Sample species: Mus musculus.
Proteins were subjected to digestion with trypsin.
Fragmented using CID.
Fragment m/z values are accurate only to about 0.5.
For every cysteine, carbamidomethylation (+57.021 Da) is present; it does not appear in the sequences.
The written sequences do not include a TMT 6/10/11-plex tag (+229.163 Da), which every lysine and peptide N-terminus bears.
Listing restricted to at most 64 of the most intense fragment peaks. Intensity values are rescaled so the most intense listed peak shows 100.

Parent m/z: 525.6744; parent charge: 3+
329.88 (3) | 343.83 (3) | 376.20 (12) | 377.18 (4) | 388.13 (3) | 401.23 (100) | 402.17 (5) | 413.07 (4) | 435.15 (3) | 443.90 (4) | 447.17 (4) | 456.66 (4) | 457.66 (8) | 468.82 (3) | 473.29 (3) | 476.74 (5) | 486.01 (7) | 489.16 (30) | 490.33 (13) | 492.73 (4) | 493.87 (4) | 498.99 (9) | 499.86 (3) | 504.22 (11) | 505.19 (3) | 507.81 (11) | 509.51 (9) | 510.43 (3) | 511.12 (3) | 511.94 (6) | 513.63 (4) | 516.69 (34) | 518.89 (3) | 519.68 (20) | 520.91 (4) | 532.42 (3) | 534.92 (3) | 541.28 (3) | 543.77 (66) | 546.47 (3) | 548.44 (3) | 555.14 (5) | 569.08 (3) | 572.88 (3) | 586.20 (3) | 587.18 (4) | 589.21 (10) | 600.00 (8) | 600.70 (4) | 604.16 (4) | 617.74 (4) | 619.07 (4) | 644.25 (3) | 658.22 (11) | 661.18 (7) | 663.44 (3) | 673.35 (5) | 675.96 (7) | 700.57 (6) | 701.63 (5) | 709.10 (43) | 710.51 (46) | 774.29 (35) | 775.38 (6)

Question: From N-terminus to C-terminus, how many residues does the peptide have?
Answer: It has 8 residues.

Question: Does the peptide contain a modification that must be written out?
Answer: No modifications to list.

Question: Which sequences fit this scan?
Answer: KVDLGDLK
Match confidence: near certain

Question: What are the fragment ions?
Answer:
376.20	y1
489.16	y2
604.16	y3
661.18	y4
774.29	y5
401.23	b3²⁺
543.77	b6²⁺
600.00	b7²⁺
658.22	a2
519.68	p-H2O³⁺
377.18	y1 M+1
490.33	y2 M+1
775.38	y5 M+1